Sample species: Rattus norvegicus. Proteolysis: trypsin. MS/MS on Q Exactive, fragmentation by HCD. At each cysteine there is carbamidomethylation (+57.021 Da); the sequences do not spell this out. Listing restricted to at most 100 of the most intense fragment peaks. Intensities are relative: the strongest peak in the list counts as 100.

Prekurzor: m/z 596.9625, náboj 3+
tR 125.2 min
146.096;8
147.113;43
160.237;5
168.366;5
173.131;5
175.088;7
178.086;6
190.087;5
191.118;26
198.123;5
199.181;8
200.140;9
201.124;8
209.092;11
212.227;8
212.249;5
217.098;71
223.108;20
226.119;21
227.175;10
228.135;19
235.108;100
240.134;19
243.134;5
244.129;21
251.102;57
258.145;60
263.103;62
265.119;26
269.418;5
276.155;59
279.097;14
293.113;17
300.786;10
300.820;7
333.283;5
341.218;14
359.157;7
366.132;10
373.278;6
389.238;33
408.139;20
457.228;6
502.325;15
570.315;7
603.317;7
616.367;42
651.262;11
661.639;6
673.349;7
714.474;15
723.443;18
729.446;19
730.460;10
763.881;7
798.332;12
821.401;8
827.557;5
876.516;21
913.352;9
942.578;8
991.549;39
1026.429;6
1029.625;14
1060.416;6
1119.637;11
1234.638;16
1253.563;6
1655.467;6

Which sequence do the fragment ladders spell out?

From precursor m/z 596.9625 and charge 3+, the neutral mass comes to 1787.866 Da.

y ions read from the C-terminal end; the starting point is water plus a proton (19.018):
y1 147.113: +128.095 = K
y2 276.155: +129.042 = E
y3 389.238: +113.083 = L/I
y4 502.325: +113.087 = L/I
y5 616.367: +114.042 = N
y6 729.446: +113.079 = L/I
y7 876.516: +147.070 = F
y8 991.549: +115.033 = D
y9 1119.637: +128.088 = K
From: last y ion; to: whole peptide (MH+); difference: 669.24 = a gap that this step does not resolve

We read the b series from the N-terminus, starting from a proton (1.007):
b2 263.103: +262.096 = a gap that could be D + F, or M + M
b(n) 798.332: +535.229 = a gap that this step does not resolve
b(n) 913.352: +115.020 = D
b(n) 1060.416: +147.064 = F

Between the cleavages of b 263.103 and y 1119.637, by the precursor mass: 407.14 = a gap that this step does not resolve

Combined: {262.096}{407.14}KDFLNLLEK. These steps give only the mass of each gap. Leu and Ile weigh the same, so both are written L.

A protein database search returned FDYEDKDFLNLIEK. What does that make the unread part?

- FD: calculated 262.095, observed 262.096
- YED: calculated 407.133, observed 407.14
Its calculated mass is 1787.862 Da, and the precursor gives 1787.866.

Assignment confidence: 99%
Identified fragments:
| m/z | ion |
|---|---|
| 147.11 | y1+ |
| 199.18 | int. LI-CO |
| 200.14 | int. LN-CO |
| 227.18 | int. LI |
| 228.14 | int. LN |
| 235.11 | a2+ |
| 243.13 | int. IE |
| 244.13 | int. DK |
| 258.15 | y2-H2O+ |
| 263.10 | b2+ |
| 265.12 | int. YE-CO |
| 276.16 | y2+ |
| 279.10 | int. DY |
| 293.11 | int. YE |
| 341.22 | int. LNL |
| 359.16 | int. DKD |
| 389.24 | y3+ |
| 408.14 | int. DYE |
| 502.33 | y4+ |
| 616.37 | y5+ |
| 673.35 | y11-H2O++ |
| 729.45 | y6+ |
| 763.88 | y12++ |
| 798.33 | b6+ |
| 821.40 | y13++ |
| 876.52 | y7+ |
| 913.35 | b7+ |
| 991.55 | y8+ |
| 1060.42 | b8+ |
| 1119.64 | y9+ |
Apparently also in the isolation window: YSDIDIILLK (2+), giving b2+ 251.10, y3+ 373.28, y6+ 714.47, y7+ 827.56, y8+ 942.58